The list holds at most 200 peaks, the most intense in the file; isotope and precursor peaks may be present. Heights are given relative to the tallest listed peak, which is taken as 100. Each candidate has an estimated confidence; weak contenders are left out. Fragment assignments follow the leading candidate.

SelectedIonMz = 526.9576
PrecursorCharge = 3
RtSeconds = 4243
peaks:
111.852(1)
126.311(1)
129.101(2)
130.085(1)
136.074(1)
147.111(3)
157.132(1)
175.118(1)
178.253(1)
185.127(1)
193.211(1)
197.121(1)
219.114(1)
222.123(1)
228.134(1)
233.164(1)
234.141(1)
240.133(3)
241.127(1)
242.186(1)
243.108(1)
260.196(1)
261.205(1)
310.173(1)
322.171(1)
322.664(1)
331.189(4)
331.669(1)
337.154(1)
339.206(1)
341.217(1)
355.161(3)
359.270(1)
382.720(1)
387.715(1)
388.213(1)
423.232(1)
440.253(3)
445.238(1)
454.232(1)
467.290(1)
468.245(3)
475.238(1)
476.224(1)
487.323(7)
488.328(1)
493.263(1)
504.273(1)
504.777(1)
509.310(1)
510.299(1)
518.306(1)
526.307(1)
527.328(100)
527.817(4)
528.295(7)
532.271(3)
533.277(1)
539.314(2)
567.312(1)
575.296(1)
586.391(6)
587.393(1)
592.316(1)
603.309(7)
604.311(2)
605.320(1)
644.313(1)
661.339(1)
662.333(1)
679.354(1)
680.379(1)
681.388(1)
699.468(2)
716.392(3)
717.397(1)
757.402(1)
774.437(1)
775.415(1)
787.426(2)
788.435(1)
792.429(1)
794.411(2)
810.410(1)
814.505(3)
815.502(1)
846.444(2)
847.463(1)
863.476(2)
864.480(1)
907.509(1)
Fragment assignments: y1-H2O (129.10), y1-NH3 (130.09), y1 (147.11), y2 (234.14), b2 (243.11), b6-NH3(2+) (331.67), b7-H2O(2+) (387.72), b7-NH3(2+) (388.21), b8-H2O(2+) (423.23), y4 (445.24), b4-H2O (475.24), b4-NH3 (476.22), y5 (532.27), y5+i (533.28), b5-NH3 (575.30), b5 (592.32), y6 (603.31), y6+i (604.31), y6+2i (605.32), b6-H2O (661.34), b6-NH3 (662.33), b6 (679.35), y7 (716.39), y7+i (717.40), b7-H2O (774.44), b7-NH3 (775.42), y8 (787.43), y8+i (788.44), b7 (792.43), b8-NH3 (846.44), b8 (863.48), b8+i (864.48)
Candidates, best first: {"QNLHVSIAIASNPSK": 0.99}
PTMs: none; Monoisotopic mass: 1577.8526 Da; Backbone bonds with an ion: 10 of 14; Residues whose order the peaks leave open: Q1-N2, L3-V5, N12-P13

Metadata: Sample details: organism: Saccharomyces cerevisiae. The digest was prepared with trypsin. Fragmentation technique: HCD.